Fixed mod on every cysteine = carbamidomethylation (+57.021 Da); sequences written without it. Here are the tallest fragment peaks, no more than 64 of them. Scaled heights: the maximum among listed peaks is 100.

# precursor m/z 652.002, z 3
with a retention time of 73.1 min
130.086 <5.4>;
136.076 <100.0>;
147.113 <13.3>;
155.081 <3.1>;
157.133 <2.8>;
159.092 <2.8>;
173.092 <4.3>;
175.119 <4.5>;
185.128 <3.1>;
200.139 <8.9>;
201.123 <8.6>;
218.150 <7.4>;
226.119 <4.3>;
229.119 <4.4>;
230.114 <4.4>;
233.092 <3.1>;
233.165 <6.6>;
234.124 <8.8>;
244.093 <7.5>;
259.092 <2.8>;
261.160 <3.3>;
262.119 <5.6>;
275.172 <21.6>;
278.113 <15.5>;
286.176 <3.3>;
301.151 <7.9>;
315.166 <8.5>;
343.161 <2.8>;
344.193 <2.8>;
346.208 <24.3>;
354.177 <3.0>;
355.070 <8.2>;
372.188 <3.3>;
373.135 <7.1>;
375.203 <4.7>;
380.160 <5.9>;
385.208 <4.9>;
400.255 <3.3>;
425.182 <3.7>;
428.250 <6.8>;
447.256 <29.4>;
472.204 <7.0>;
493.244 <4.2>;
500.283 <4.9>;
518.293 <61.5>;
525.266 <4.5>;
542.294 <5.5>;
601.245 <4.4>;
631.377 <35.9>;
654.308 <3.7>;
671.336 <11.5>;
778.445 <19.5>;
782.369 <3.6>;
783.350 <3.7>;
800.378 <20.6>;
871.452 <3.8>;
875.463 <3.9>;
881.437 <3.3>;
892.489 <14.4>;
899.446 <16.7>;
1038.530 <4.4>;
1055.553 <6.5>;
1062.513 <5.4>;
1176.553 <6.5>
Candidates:
#1 AKDINQ[+0.9840]EVYNFLATAGAK	highly likely, 95%
Elemental formula: C87H136N22O29 | Share of listed intensity explained: 92% | Order not fixed by the main ion series: A1-K2
Annotated peaks: 130.086 [y(1)-NH3+]; 136.076 [Imm-Y]; 147.113 [y(1)+]; 155.081 [AT-H2O internal]; 157.133 [LA-CO internal]; 173.092 [AT internal]; 185.128 [LA internal]; 200.139 [b(2)+]; 201.123 [y(2)-NH3+]; 218.150 [y(2)+]; 229.119 [DI internal]; 230.114 [TAG internal]; 233.165 [FL-CO internal]; 234.124 [NF-CO internal]; 244.093 [NQ[+0.9840] internal]; 259.092 [Q[+0.9840]E internal]; 261.160 [FL internal]; 262.119 [NF internal]; 275.172 [y(3)+]; 278.113 [YN internal]; 286.176 [LAT internal]; 301.151 [ATAG internal]; 315.166 [b(3)+]; 343.161 [DIN internal]; 346.208 [y(4)+]; 373.135 [NQ[+0.9840]E internal]; 375.203 [NFL internal]; 400.255 [a(4)+]; 425.182 [YNF internal]; 428.250 [b(4)+]; 447.256 [y(5)+]; 472.204 [DINQ[+0.9840] internal]; 500.283 [y(6)-H2O+]; 518.293 [y(6)+]; 525.266 [b(5)-NH3+]; 542.294 [b(5)+]; 631.377 [y(7)+]; 654.308 [b(6)-NH3+]; 671.336 [b(6)+]; 778.445 [y(8)+]; 782.369 [b(7)-H2O+]; 783.350 [b(7)-NH3+]; 800.378 [b(7)+]; 871.452 [a(8)+]; 875.463 [y(9)-NH3+]; 881.437 [b(8)-H2O+]; 892.489 [y(9)+]; 899.446 [b(8)+]; 1038.530 [y(10)-NH3+]; 1055.553 [y(10)+]; 1062.513 [b(9)+]; 1176.553 [b(10)+]

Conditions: The sample under study is from Homo sapiens. Sample conditions: clinical group: histologically normal; time: fetal; material: heart; extract: SDS-PAGE gel protein fractionation; method: gel fractionation, LTQ Orbitrap Velos; fraction: 11. Protein digestion was performed with trypsin. Spectra were acquired by HCD fragmentation.